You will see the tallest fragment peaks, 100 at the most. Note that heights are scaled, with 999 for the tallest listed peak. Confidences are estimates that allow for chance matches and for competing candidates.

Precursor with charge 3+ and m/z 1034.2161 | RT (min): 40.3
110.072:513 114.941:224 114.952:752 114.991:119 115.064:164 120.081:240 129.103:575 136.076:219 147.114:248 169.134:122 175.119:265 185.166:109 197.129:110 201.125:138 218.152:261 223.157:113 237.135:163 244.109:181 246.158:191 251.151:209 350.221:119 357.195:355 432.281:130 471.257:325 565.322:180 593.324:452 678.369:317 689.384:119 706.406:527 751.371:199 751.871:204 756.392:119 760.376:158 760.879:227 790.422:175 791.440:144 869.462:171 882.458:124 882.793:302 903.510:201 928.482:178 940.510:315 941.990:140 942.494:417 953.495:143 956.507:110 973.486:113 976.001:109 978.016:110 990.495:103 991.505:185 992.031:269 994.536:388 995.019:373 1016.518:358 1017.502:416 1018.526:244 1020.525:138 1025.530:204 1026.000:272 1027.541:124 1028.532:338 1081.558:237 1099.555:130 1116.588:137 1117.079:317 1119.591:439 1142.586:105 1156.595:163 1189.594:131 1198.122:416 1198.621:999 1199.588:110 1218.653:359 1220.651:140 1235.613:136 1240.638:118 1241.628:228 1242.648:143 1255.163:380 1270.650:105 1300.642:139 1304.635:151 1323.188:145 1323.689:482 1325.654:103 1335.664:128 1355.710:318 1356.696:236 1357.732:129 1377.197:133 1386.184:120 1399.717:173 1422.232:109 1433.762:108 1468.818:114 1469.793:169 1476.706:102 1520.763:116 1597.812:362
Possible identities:
- WGLVHIYASYNNTILHVTDLTGAETIAK (99%)
Modifications: none
Error: +7.6 ppm
Intensity explained: 47%
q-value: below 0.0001
Order not fixed by the main ion series: W1-G2, Y10-N11, N12-T13, G22-A23, T25-I26
Ions assigned: y22(2+) iso1 at 1198.621; y1-18 at 129.103; b6 at 706.406; immonium H at 110.072; b5 at 593.324; y11 at 1119.591; y22(2+) at 1198.122; y12 at 1218.653; b3 at 357.195; parent-17(3+) at 1028.532; y13 at 1355.710; y13(2+) at 678.369; b8 at 940.510; y2 at 218.152; y1 at 147.114; y10 at 1018.526; b13(2+) iso1 at 760.879; immonium Y at 136.076; b13-17(2+) at 751.871; y9 at 903.510; b13-18(2+) at 751.371; b17(2+) at 991.505; b2 at 244.109; a5 at 565.322; y8 at 790.422; b7 at 869.462; b13(2+) at 760.376; b11 at 1304.635; y24(2+) at 1323.188; y15(2+) at 791.440; b16(2+) at 941.990; y2-17 at 201.125; y21(2+) at 1116.588; b25-17(2+) at 1377.197; y22-17(2+) at 1189.594; y4 at 432.281; b19(2+) at 1099.555; b9 at 1027.541; internal LVH at 350.221; y7 at 689.384; y14 at 1468.818; b23(2+) at 1270.650

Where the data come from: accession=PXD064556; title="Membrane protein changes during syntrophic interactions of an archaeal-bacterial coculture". Species listed for the study: Nitratidesulfovibrio vulgaris str. Hildenborough and Methanococcus maripaludis S2. Digestion protease: trypsin. Which instrument and fragmentation? Orbitrap Exploris 480 and HCD.